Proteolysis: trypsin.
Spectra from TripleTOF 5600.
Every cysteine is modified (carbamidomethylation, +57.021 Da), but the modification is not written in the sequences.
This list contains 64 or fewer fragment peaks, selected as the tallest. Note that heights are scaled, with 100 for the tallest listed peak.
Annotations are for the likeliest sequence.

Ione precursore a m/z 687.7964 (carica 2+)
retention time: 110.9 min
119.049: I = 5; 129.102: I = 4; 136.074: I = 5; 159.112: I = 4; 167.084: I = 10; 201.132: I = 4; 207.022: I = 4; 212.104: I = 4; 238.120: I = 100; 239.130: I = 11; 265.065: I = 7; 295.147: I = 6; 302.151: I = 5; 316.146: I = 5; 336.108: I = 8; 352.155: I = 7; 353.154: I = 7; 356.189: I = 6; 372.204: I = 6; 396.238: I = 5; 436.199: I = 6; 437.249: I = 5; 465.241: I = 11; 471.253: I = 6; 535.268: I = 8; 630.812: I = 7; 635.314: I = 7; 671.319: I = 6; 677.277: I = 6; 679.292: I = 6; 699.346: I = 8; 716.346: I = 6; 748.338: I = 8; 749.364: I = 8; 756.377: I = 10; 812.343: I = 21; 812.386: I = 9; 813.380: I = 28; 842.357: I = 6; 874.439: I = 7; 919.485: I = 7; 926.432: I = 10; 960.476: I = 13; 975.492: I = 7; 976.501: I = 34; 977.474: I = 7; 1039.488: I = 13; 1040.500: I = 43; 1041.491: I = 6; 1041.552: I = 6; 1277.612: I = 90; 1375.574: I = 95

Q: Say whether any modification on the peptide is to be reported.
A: Yes - phosphorylation on S1 and oxidation on M10.

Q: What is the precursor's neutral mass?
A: Neutral mass = 2 × (m/z − 1.00728) = 1373.578 Da.

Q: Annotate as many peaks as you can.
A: 436.199 is y3, 535.268 is y4, 812.386 is y6, 1039.488 is y9, 677.277 is b7, 372.204 is y3-CH4SO, 167.084 is b2-H3PO4, 238.120 is b3-H3PO4, 352.155 is b5-H3PO4, 465.241 is b6-H3PO4, 679.292 is p-NH3++, 136.074 is imm Y

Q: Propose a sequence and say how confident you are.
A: S(ph)PAGGINYVM(ox)NR (prob. 99%)

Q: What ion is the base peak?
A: It is b3-H3PO4 at m/z 238.120: the first 3 residues (SPA), charge 1+ after loss of phosphoric acid.

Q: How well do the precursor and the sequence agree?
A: Theoretical m/z 687.7972; mass error -1.2 ppm.

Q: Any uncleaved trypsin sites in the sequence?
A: Count: 0.